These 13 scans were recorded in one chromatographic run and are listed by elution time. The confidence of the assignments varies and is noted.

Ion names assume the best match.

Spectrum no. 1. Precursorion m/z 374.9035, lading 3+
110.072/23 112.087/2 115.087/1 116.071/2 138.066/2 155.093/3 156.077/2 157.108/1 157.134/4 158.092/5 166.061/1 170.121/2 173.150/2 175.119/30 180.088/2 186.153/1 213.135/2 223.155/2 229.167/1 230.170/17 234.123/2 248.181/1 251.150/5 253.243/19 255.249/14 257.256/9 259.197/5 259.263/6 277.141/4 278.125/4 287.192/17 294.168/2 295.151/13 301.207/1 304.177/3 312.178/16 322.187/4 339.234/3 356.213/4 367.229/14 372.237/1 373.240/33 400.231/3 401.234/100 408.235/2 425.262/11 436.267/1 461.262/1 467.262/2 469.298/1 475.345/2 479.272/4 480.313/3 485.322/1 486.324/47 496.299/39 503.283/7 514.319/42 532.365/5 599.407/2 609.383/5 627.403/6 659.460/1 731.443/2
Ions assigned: 175.119 [y1]; 312.178 [y2]; 425.262 [y3]; 213.135 [y3++]; 496.299 [y4]; 609.383 [y5]; 287.192 [b1]; 401.234 [b2]; 514.319 [b3]; 627.403 [b4]; 157.108 [y1-H2O]; 158.092 [y1-NH3]; 294.168 [y2-H2O]; 295.151 [y2-NH3]; 408.235 [y3-NH3]; 479.272 [y4-NH3]; 259.197 [a1]; 373.240 [a2]; 486.324 [a3]; 599.407 [a4]; 223.155 [int LH-CO]; 251.150 [int LH]; 322.187 [int ALH]; 110.072 [imm(H)]; 112.087 [imm(R-NH3)]; 230.170 [whole tag]
Hits:
1. [+229.1629]-GNLLALHR (prob. 99%)
Monoisotopic mass: 1121.6872 Da; Order taken from the database: none

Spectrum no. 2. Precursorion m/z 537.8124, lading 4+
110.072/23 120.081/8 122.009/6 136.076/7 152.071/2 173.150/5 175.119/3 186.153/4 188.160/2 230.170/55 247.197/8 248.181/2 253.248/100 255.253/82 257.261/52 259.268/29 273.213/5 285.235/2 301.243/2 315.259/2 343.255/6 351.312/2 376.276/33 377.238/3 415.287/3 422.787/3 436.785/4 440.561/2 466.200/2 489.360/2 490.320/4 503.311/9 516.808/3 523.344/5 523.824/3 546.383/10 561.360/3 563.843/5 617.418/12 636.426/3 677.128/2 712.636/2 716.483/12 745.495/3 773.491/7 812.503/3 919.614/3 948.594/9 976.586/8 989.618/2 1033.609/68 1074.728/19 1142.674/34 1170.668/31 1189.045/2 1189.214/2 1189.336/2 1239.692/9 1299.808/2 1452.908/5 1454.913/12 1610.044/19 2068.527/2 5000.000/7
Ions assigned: 376.276 [y1]; 489.360 [y2]; 546.383 [y3]; 617.418 [y4]; 415.287 [y6++]; 976.586 [b4]; 1033.609 [b5]; 1170.668 [b6]; 440.561 [b7+++]; 948.594 [a4]; 1142.674 [a6]; 110.072 [imm(H)]; 136.076 [imm(Y)]; 230.170 [whole tag]
Hits:
1. [+229.1629]-EK[+229.1629]PYGHC[+45.9877]LVAGIK[+229.1629] (prob. 90%)

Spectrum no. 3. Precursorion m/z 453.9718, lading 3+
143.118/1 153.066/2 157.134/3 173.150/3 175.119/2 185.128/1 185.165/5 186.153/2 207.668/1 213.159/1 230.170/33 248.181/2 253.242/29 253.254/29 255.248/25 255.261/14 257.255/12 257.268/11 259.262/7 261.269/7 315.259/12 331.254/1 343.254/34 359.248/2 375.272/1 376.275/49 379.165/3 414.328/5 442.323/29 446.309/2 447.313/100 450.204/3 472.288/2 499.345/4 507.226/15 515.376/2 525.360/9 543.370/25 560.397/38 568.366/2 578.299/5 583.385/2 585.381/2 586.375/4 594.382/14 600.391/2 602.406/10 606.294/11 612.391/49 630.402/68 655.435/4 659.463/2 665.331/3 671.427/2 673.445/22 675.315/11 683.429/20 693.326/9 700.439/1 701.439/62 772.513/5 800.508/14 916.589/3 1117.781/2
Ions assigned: 376.275 [y1]; 447.313 [y2]; 560.397 [y3]; 659.463 [y4]; 343.254 [b1]; 442.323 [b2]; 543.370 [b3]; 630.402 [b4]; 701.439 [b5]; 800.508 [b6]; 359.248 [y1-NH3]; 525.360 [b3-H2O]; 612.391 [b4-H2O]; 683.429 [b5-H2O]; 315.259 [a1]; 414.328 [a2]; 515.376 [a3]; 602.406 [a4]; 673.445 [a5]; 772.513 [a6]; 157.134 [int IA-CO]; 185.128 [int IA]; 185.165 [int VI-CO]; 213.159 [int VI]; 230.170 [whole tag]
Hits:
1. [+229.1629]-LVTSAVIAK[+229.1629] (prob. 99%)
Monoisotopic mass: 1358.8903 Da; Order taken from the database: none

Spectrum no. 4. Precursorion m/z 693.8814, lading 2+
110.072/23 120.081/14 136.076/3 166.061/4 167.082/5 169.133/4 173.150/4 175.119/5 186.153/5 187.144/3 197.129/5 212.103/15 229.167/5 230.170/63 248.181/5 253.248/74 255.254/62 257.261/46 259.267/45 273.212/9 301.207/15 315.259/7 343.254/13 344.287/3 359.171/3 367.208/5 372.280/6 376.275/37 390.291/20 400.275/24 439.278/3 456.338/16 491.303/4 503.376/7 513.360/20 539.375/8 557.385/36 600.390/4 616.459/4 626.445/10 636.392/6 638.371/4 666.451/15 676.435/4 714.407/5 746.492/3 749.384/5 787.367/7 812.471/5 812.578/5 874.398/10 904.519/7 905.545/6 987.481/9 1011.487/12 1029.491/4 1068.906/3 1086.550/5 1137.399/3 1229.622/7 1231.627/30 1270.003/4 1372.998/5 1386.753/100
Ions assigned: 376.275 [y1]; 491.303 [y2]; 638.371 [y3]; 787.367 [y4]; 874.398 [y5]; 987.481 [y6]; 1086.550 [y7]; 301.207 [b1]; 400.275 [b2]; 513.360 [b3]; 600.390 [b4]; 749.384 [b5]; 1011.487 [b7]; 273.212 [a1]; 372.280 [a2]; 1386.753 [prec]; 120.081 [imm(F)]; 230.170 [whole tag]
Hits:
1. [+229.1629]-AVISC[+45.9877]FDK[+229.1629] (prob. 90%)

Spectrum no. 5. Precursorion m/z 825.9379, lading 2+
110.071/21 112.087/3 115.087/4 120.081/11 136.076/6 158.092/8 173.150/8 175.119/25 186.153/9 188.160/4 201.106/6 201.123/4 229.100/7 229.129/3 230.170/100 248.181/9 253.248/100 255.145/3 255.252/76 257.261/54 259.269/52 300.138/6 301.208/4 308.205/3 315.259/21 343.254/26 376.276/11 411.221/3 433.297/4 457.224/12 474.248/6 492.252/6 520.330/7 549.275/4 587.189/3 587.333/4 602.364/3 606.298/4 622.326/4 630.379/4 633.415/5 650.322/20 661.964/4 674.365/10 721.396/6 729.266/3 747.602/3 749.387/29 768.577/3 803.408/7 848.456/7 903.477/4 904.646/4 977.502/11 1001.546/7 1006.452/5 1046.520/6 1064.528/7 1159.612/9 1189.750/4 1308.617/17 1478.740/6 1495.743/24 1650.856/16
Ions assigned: 175.119 [y1]; 474.248 [y4]; 587.333 [y5]; 674.365 [y6]; 803.408 [y7]; 1001.546 [y9]; 1159.612 [y11]; 1308.617 [y12]; 343.254 [b1]; 492.252 [b2]; 549.275 [b3]; 650.322 [b4]; 749.387 [b5]; 848.456 [b6]; 977.502 [b7]; 1064.528 [b8]; 158.092 [y1-NH3]; 229.129 [y2-NH3]; 457.224 [y4-NH3]; 1046.520 [b8-H2O]; 315.259 [a1]; 622.326 [a4]; 721.396 [a5]; 1650.856 [prec]; 300.138 [int PMA]; 112.087 [imm(R-NH3)]; 230.170 [whole tag]
Hits:
1. [+229.1629]-IC[+45.9877]GTVVESLPMAR (prob. 90%)

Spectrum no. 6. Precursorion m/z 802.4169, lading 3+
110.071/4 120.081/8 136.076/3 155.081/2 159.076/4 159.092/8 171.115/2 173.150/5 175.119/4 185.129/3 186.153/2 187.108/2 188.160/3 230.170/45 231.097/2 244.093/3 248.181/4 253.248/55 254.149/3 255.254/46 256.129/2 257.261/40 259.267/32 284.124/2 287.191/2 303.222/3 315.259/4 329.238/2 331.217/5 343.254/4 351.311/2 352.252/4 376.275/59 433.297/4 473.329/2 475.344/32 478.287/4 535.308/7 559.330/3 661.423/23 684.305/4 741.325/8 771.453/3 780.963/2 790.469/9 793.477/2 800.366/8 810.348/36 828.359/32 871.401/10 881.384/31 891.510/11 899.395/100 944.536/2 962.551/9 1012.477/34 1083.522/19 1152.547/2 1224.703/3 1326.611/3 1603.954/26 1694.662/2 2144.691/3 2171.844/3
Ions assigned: 376.275 [y1]; 475.344 [y2]; 661.423 [y3]; 790.469 [y4]; 891.510 [y5]; 962.551 [y6]; 331.217 [b1]; 478.287 [b2]; 535.308 [b3]; 684.305 [b4]; 741.325 [b5]; 828.359 [b6]; 899.395 [b7]; 1012.477 [b8]; 1083.522 [b9]; 944.536 [y6-H2O]; 810.348 [b6-H2O]; 881.384 [b7-H2O]; 1152.547 [b10-H2O]; 1326.611 [b12-H2O]; 303.222 [a1]; 800.366 [a6]; 871.401 [a7]; 159.076 [int SA]; 185.129 [int AI]; 187.108 [int SV]; 231.097 [int TE]; 120.081 [imm(F)]; 159.092 [imm(W)]; 230.170 [whole tag]
Hits:
1. [+229.1629]-TFGC[+45.9877]GSAIASSSVATEWVK[+229.1629] (prob. 90%)

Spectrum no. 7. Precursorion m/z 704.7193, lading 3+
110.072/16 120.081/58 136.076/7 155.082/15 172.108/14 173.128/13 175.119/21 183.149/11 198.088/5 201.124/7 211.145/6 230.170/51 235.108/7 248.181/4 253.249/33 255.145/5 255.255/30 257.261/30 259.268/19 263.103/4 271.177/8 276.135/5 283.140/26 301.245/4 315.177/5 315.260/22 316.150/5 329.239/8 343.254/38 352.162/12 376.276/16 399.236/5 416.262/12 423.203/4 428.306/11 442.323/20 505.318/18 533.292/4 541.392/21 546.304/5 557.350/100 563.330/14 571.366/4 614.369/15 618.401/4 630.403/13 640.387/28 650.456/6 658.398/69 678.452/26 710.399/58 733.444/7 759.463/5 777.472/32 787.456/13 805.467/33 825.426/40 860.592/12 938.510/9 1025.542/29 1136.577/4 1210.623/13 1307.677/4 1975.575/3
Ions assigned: 175.119 [y1]; 416.262 [y4]; 563.330 [y5]; 710.399 [y6]; 825.426 [y7]; 938.510 [y8]; 1025.542 [y9]; 1210.623 [y11]; 1307.677 [y12]; 343.254 [b1]; 442.323 [b2]; 557.350 [b3]; 658.398 [b4]; 805.467 [b5]; 271.177 [y2-NH3]; 399.236 [y4-NH3]; 546.304 [y5-NH3]; 1136.577 [y10-NH3]; 640.387 [b4-H2O]; 787.456 [b5-H2O]; 315.260 [a1]; 630.403 [a4]; 777.472 [a5]; 155.082 [int PG]; 173.128 [int SI-CO]; 201.124 [int SI]; 235.108 [int DF-CO]; 263.103 [int DF]; 276.135 [int FGA]; 283.140 [int PGQ]; 316.150 [int VDT]; 423.203 [int FFGA]; 120.081 [imm(F)]; 230.170 [whole tag]
Hits:
1. [+229.1629]-LVDTFPGQSIDFFGALR (prob. 50%)
2. [+229.1629]-IVDTFPGQSIDFFGALR (prob. 50%)
The I/L forms fit the peaks equally well.

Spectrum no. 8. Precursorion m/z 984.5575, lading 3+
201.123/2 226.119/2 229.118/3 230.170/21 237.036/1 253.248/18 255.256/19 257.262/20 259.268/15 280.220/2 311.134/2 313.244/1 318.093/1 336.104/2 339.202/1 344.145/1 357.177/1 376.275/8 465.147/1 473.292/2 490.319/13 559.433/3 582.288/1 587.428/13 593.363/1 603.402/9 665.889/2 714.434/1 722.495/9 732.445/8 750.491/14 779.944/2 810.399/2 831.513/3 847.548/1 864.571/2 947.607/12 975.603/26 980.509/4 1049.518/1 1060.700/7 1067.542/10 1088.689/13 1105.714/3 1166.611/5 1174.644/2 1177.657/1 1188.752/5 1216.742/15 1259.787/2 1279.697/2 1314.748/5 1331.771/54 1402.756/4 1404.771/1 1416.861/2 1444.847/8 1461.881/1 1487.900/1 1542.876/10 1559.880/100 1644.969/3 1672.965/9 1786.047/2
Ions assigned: 376.275 [y1]; 490.319 [y2]; 603.402 [y3]; 732.445 [y4]; 831.513 [y5]; 980.509 [y6]; 1067.542 [y7]; 1166.611 [y8]; 1279.697 [y9]; 587.428 [b1]; 750.491 [b2]; 847.548 [b3]; 975.603 [b4]; 1088.689 [b5]; 1216.742 [b6]; 1331.771 [b7]; 1444.847 [b8]; 1559.880 [b9]; 1672.965 [b10]; 1786.047 [b11]; 473.292 [y2-NH3]; 714.434 [y4-H2O]; 1314.748 [b7-NH3]; 559.433 [a1]; 722.495 [a2]; 947.607 [a4]; 1188.752 [a6]; 1416.861 [a8]; 1644.969 [a10]; 201.123 [int DL-CO]; 226.119 [int PQ]; 229.118 [int DL]; 237.036 [int SC[+45.9877]]; 318.093 [int VSC[+45.9877]-H2O]; 336.104 [int VSC[+45.9877]]; 339.202 [int PQL]; 344.145 [int DLD]; 357.177 [int LQD]; 465.147 [int SC[+45.9877]VE]; 582.288 [int PQLQD]; 230.170 [whole tag]
Hits:
1. [+229.1629]-K[+229.1629]YPQLQDLDILVSC[+45.9877]VEINK[+229.1629] (prob. 90%)

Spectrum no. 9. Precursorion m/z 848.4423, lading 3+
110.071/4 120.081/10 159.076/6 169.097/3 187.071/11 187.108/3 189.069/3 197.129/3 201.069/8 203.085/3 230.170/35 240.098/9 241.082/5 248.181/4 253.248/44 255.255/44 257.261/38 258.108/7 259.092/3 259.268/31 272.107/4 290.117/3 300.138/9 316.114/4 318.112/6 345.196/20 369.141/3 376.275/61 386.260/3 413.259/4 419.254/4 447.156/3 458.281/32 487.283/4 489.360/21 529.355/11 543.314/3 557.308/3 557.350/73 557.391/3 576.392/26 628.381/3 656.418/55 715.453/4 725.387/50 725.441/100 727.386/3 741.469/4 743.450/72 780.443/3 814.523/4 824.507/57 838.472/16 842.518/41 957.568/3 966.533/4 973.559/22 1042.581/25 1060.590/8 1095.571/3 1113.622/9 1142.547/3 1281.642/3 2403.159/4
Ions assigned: 376.275 [y1]; 489.360 [y2]; 576.392 [y3]; 725.387 [y4]; 838.472 [y5]; 966.533 [y6]; 1095.571 [y7]; 1281.642 [y9]; 345.196 [b1]; 458.281 [b2]; 557.350 [b3]; 656.418 [b4]; 743.450 [b5]; 842.518 [b6]; 973.559 [b7]; 1060.590 [b8]; 725.441 [b5-H2O]; 824.507 [b6-H2O]; 1042.581 [b8-H2O]; 1113.622 [b9-H2O]; 529.355 [a3]; 715.453 [a5]; 814.523 [a6]; 159.076 [int SA]; 169.097 [int VS-H2O]; 187.071 [int GE]; 187.108 [int VS]; 189.069 [int MG]; 203.085 [int AM]; 240.098 [int EQ-H2O]; 241.082 [int EE-H2O]; 258.108 [int EQ]; 259.092 [int EE]; 272.107 [int MSA-H2O]; 290.117 [int MSA]; 316.114 [int GEE]; 318.112 [int MGE]; 447.156 [int MGEE]; 230.170 [whole tag]
Hits:
1. [+229.1629]-DLVVSVMSAMGEEQIC[+45.9877]SLK[+229.1629] (prob. 90%)

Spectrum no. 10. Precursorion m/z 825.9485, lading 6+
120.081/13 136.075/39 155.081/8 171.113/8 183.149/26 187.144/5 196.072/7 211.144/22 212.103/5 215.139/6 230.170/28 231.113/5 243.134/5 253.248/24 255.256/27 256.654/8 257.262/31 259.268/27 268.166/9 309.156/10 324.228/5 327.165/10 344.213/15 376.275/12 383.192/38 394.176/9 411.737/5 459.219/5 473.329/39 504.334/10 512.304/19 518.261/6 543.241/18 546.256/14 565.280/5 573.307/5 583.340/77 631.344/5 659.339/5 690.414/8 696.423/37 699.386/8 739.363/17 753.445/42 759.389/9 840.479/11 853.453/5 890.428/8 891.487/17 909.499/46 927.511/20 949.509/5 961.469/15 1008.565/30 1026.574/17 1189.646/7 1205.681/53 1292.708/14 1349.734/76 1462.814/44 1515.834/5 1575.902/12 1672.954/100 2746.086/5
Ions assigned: 376.275 [y1]; 473.329 [y2]; 1205.681 [y6]; 1292.708 [y7]; 1349.734 [y8]; 1462.814 [y9]; 1575.902 [y10]; 1672.954 [y11]; 344.213 [b1]; 512.304 [b3]; 583.340 [b4]; 696.423 [b5]; 753.445 [b6]; 840.479 [b7]; 927.511 [b8]; 1026.574 [b9]; 1189.646 [b10]; 909.499 [b8-H2O]; 1008.565 [b9-H2O]; 155.081 [int PG]; 171.113 [int LG]; 183.149 [int IP-CO]; 187.144 [int LT-CO]; 211.144 [int IP]; 215.139 [int LT]; 243.134 [int IE]; 268.166 [int PGL]; 309.156 [int PTQ-H2O]; 324.228 [int IPI]; 327.165 [int PTQ]; 383.192 [int PGLD]; 543.241 [int PTQTD]; 546.256 [int PGLDY]; 659.339 [int PGLDYI]; 120.081 [imm(F)]; 136.075 [imm(Y)]; 230.170 [whole tag]
Hits:
1. [+229.1629]-NPAALGSSVYFTAPGLDYIPTQTDLTIEIPILGSPC[+45.9877]K[+229.1629]EPK[+229.1629] (prob. 90%)

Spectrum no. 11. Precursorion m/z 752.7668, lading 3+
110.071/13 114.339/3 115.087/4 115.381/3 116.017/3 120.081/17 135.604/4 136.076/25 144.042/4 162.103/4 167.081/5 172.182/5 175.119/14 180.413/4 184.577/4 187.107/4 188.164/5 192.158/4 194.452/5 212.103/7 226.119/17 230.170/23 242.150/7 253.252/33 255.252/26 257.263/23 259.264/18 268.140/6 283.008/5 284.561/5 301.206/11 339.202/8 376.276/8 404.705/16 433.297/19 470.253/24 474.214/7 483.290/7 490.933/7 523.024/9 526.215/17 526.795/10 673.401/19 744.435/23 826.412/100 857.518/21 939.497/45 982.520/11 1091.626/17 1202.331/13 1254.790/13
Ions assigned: 175.119 [y1]; 673.401 [y6]; 744.435 [y7]; 857.518 [y8]; 1091.626 [y10]; 301.206 [b1]; 826.412 [b6]; 939.497 [b7]; 526.215 [int PPTDD]; 136.076 [imm(Y)]; 230.170 [whole tag]
Hits:
1. [+229.1629]-APPTDDLLLYAIAASVLQR (prob. 90%)
Monoisotopic mass: 2255.2728 Da; Order taken from the database: P2-D6, Y10-A11, A14-Q18

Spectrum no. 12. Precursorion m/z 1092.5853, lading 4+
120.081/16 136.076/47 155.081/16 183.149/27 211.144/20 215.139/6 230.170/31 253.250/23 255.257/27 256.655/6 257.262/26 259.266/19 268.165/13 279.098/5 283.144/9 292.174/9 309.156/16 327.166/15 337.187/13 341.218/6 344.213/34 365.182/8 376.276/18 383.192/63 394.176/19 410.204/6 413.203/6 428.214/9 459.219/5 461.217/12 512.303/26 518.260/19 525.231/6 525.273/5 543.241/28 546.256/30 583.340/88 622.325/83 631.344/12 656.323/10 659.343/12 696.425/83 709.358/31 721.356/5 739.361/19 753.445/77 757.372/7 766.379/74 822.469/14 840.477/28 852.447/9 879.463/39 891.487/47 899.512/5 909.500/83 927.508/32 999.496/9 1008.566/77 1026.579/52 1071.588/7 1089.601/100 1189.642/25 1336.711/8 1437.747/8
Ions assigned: 376.276 [y1]; 525.273 [y2]; 622.325 [y3]; 709.358 [y4]; 766.379 [y5]; 879.463 [y6]; 1089.601 [y8]; 344.213 [b1]; 512.303 [b3]; 583.340 [b4]; 696.425 [b5]; 753.445 [b6]; 840.477 [b7]; 927.508 [b8]; 1026.579 [b9]; 1189.642 [b10]; 1336.711 [b11]; 1437.747 [b12]; 1071.588 [y8-H2O]; 822.469 [b7-H2O]; 909.500 [b8-H2O]; 1008.566 [b9-H2O]; 899.512 [a8]; 155.081 [int PG]; 183.149 [int IP-CO]; 211.144 [int IP]; 215.139 [int LT]; 268.165 [int PGL]; 279.098 [int DY]; 309.156 [int PTQ-H2O]; 327.166 [int PTQ]; 383.192 [int PGLD]; 410.204 [int VYF]; 428.214 [int PTQT]; 543.241 [int PTQTD]; 546.256 [int PGLDY]; 656.323 [int PTQTDL]; 659.343 [int PGLDYI]; 120.081 [imm(F)]; 136.076 [imm(Y)]; 230.170 [whole tag]
Hits:
1. [+229.1629]-NPAALGSSVYFTAPGLDYIPTQTDLTIEIPILGSPC[+45.9877]K[+229.1629] (prob. 90%)

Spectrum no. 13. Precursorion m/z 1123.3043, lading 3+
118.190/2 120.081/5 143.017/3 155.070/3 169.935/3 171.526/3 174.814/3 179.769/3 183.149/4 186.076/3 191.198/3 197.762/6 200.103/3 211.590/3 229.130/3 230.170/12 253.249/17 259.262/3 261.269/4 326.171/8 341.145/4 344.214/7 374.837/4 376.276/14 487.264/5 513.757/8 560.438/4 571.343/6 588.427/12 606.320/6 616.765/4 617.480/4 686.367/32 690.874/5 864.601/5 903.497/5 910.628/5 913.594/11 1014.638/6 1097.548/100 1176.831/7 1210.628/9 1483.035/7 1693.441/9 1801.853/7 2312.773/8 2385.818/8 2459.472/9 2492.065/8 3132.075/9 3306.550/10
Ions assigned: 376.276 [y1]; 588.427 [y3]; 913.594 [y6]; 1014.638 [y7]; 344.214 [b1]; 571.343 [b3]; 686.367 [b4]; 1097.548 [b8]; 1210.628 [b9]; 200.103 [int AGA]; 326.171 [int PLD]; 341.145 [int PEN]; 120.081 [imm(F)]; 230.170 [whole tag]
Hits:
1. [+229.1629]-NLNDPENAIIGAFAGALTGAITTPLDVIK[+229.1629] (prob. 90%)
Monoisotopic mass: 3366.8805 Da; Order taken from the database: L2-N3, P5-A8, I10-T22, P24-D26, V27-I28

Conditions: The specimen is from Lathyrus oleraceus subsp. oleraceus. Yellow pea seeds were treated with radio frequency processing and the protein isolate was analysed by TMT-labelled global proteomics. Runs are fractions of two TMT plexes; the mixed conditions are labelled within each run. Recorded for this sample: material: seed protein isolate. Enzyme used for proteolysis: trypsin. Tandem mass spectra were obtained on Q Exactive.